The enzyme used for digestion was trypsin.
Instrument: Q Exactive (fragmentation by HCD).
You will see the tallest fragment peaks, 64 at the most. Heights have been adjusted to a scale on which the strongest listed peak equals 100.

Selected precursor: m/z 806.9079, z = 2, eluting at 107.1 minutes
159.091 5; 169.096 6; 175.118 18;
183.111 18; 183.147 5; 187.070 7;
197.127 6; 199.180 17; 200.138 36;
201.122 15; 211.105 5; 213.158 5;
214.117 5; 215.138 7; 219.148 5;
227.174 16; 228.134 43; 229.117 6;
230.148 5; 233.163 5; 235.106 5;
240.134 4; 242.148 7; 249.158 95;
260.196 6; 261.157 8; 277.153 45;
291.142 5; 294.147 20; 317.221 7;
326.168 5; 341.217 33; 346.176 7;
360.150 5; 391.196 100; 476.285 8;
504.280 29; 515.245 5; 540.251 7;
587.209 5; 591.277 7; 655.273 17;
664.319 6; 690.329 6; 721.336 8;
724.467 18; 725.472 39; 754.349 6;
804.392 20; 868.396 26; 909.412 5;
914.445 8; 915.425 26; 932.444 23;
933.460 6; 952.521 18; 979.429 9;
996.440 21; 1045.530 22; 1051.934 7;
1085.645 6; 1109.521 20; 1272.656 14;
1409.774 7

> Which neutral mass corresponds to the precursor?
1611.801 Da, the result of (m/z minus 1.00728) times 2.

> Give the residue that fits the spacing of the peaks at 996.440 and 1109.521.
For a gap of 113.081, the match is leucine or isoleucine (L/I), with residue mass 113.084.

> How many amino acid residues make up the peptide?
A total of 13 residues.

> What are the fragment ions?
294.15 is y2+, 540.25 is y4+, 655.27 is y5+, 754.35 is y6+, 868.40 is y7+, 996.44 is y8+, 1109.52 is y9+, 277.15 is b2+, 391.20 is b3+, 504.28 is b4+, 230.15 is y2-CH4SO+, 591.28 is y5-CH4SO+, 804.39 is y7-CH4SO+, 932.44 is y8-CH4SO+, 979.43 is y8-NH3+, 1045.53 is y9-CH4SO+, 1272.66 is y11-CH4SO+, 249.16 is a2+, 476.29 is a4+, 199.18 is int LL-CO, 200.14 is int IN-CO, 214.12 is int NV, 227.17 is int LL, 228.13 is int IN, 242.15 is int LQ, 341.22 is int INL

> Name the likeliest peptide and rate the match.
#1 YINLLQNVDM(+15.99)VM(+15.99)K [confident, 99%]

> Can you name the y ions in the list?
y2, y4, y5, y6, y7, y8 and y9.

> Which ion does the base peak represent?
What appears at m/z 391.196 is b3+, namely the first 3 residues (YIN), charge 1+.

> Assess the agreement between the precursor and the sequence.
+0.7 ppm, based on a calculated m/z of 806.9073.